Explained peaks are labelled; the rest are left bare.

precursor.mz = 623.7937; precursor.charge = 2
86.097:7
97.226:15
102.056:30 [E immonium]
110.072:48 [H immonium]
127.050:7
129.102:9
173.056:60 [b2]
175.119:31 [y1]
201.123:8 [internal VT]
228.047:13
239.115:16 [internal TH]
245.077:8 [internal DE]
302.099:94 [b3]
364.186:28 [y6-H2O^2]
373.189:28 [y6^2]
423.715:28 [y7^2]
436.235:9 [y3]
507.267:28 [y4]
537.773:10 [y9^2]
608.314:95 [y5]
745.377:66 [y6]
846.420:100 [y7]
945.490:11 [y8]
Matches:
1. GDEVTHTAFNR [99%]
Modifications: none
Chemical formula: C52H79N17O19
Calculated mass: 1245.5738 Da
Precursor error: -0.8 ppm
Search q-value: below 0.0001
Source protein: Phosphate transport regulator (MXAN_2281, Q1DA21)
Protein positions: 54-64
Organism: Myxococcus xanthus
Measured neutral mass: 1245.573 Da

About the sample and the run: Sample: Myxococcus xanthus DK 1622. Experimental condition: strain: DK1622 derivative. Digestion protease: trypsin. For these measurements the instrument was Q Exactive.